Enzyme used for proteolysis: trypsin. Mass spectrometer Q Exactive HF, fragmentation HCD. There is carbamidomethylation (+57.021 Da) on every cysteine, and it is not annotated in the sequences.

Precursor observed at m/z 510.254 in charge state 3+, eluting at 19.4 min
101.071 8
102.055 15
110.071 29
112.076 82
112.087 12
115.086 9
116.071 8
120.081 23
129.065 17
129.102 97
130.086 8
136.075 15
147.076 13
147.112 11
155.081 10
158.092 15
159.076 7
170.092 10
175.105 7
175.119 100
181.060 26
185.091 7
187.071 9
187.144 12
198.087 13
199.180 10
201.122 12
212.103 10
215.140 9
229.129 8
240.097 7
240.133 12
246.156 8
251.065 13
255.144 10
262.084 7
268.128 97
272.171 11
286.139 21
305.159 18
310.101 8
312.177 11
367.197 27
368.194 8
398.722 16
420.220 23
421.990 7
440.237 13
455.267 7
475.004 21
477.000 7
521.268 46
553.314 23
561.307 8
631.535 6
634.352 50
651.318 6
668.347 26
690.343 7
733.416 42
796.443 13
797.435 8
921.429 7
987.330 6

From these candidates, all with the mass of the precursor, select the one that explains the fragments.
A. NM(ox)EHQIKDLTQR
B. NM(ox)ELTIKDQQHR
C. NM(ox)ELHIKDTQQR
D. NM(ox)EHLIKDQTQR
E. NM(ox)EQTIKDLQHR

NM(ox)EQTIKDLQHR, listed as E. Matching the b and y ions to the spectrum gives 3 for A, 5 for B, 3 for C, 3 for D and 9 for E.

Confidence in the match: 0.99
Fragment assignments: 101.071 -> imm Q, 102.055 -> imm E, 110.071 -> imm H, 112.087 -> imm R-17, 158.092 -> y1-17, 175.119 -> y1, 198.087 -> b2-64, 262.084 -> b2, 312.177 -> y2, 398.722 -> y6(2+), 440.237 -> y3, 455.267 -> y7(2+), 553.314 -> y4, 561.307 -> y9-17(2+), 651.318 -> y5-17, 668.347 -> y5, 796.443 -> y6